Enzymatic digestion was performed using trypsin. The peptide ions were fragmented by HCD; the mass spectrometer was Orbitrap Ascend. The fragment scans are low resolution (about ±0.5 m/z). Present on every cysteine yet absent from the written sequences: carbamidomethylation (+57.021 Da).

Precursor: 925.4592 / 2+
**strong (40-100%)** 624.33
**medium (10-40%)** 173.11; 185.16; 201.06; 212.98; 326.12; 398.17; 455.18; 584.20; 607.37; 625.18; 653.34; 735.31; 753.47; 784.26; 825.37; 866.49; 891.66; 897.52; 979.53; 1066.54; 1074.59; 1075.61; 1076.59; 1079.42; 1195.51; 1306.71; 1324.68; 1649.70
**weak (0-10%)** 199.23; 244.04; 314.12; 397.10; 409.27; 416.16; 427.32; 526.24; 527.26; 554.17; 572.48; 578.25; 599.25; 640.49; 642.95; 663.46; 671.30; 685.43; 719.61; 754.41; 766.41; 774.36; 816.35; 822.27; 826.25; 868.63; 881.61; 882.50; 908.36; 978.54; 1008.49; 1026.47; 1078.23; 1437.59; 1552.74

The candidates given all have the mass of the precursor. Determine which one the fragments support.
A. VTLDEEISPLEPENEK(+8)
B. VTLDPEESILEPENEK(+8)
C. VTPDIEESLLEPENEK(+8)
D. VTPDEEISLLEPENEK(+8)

The peptide is VTPDIEESLLEPENEK(+8) (C). Matched b and y ion counts: 10 for A, 15 for B, 17 for C and 15 for D.

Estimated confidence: 0.99
Annotation:
y3	398.17
y4	527.26
y5	624.33
y6	753.47
y7	866.49
y8	979.53
y9	1066.54
y10	1195.51
y11	1324.68
y12	1437.59
y12 2+	719.61
y13	1552.74
y14	1649.70
y14 2+	825.37
b2	201.06
b5	526.24
b7	784.26
y5-NH3	607.37
y6-H2O	735.31
y14-H2O 2+	816.35
b7-H2O	766.41
b10-H2O	1079.42
a2	173.11
y5 M+1	625.18
y6 M+1	754.41